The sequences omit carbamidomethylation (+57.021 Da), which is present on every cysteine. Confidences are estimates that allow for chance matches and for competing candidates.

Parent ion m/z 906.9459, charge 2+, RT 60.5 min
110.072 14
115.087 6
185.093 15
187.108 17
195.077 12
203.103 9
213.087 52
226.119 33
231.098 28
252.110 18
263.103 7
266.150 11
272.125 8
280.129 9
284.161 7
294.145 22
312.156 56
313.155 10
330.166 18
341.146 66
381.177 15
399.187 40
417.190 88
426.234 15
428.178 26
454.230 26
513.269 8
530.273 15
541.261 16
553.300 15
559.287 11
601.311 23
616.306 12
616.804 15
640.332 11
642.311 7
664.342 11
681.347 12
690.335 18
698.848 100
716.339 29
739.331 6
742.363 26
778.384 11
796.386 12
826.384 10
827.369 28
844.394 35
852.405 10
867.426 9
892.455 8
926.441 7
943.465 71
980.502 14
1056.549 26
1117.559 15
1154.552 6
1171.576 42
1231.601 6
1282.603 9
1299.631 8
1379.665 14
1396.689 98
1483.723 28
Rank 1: ETVSPQDIVQDAIHNF
Reliability: 0.99
Other contenders: n/a
Formula: C79H121N21O28 | Precursor mass error: +4.6 ppm | Share of listed intensity explained: 76% | Protein: Transmembrane protein 184A (TMEM184A, Q6ZMB5) | Position in protein: 352-367 | Taxon: Homo sapiens | Neutral mass: 1811.877 Da | Order not shown by the fragments: E1-T2, N15-F16
What each peak is:
mz,ion
280.129,y2
530.273,y4
601.311,y5
716.339,y6
844.394,y7
943.465,y8
1056.549,y9
1171.576,y10
1299.631,y11
698.848,y12^2
1483.723,y13
742.363,y13^2
231.098,b2
330.166,b3
642.311,b6
1396.689,b13
263.103,y2-NH3
826.384,y7-H2O
827.369,y7-NH3
926.441,y8-NH3
1154.552,y10-NH3
1282.603,y11-NH3
690.335,y12-NH3^2
213.087,b2-H2O
312.156,b3-H2O
399.187,b4-H2O
739.331,b7-H2O
852.405,b8-H2O
1379.665,b13-NH3
203.103,a2
185.093,int SP
187.108,int VS
226.119,int PQ
252.110,int HN
266.150,int VSP-H2O
284.161,int VSP
341.146,int PQD
428.178,int SPQD
454.230,int PQDI
553.300,int PQDIV
110.072,immonium H

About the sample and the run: Sample from Homo sapiens. Spectra were acquired by HCD fragmentation.